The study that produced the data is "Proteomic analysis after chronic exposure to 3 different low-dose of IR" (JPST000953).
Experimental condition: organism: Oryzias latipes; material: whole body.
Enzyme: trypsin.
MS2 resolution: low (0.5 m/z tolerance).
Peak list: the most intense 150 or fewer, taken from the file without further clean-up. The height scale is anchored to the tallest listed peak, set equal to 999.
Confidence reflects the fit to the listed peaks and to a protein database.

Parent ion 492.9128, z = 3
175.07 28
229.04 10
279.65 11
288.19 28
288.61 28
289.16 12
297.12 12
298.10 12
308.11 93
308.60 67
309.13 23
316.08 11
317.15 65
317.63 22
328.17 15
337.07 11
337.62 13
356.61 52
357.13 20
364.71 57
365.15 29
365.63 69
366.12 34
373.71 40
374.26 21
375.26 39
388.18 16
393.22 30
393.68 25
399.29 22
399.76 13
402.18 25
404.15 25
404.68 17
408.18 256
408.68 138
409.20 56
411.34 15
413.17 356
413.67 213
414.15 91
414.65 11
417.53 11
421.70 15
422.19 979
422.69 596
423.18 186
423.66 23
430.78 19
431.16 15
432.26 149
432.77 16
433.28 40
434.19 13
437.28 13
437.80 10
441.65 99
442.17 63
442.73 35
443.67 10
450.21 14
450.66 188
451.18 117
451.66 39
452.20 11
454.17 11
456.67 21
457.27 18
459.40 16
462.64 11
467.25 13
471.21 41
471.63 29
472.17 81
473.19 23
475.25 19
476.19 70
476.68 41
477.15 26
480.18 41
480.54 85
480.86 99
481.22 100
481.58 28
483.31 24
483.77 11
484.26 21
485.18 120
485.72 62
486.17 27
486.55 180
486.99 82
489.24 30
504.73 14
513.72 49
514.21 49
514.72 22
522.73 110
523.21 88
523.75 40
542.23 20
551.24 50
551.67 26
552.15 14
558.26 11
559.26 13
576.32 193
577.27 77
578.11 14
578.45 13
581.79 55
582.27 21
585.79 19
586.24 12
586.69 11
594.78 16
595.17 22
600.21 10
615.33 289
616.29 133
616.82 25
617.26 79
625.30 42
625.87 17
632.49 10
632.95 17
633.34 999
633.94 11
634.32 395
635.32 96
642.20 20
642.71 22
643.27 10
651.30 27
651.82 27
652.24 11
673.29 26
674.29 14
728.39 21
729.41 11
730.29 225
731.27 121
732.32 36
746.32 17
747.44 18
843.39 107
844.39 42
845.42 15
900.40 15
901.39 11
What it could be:
1) YDNLKPIAEEER (confidence 85%)
Modified residues: none
Chemical formula: C64H101N17O23
Precursor mass error: -6.1 ppm
Matched intensity: 32%
Observed mass: 1475.717 Da
Stretches of unproven order: Y1-N3, P6-I7, A8-E9
Annotation: 633.34: y5 | 422.19: y7++ | 413.17: y7-H2O++ | 615.33: y5-H2O | 486.55: y8++ | 616.29: y5-H2O isotope | 522.73: b9++ | 843.39: y7 | 393.22: b3 | 175.07: y1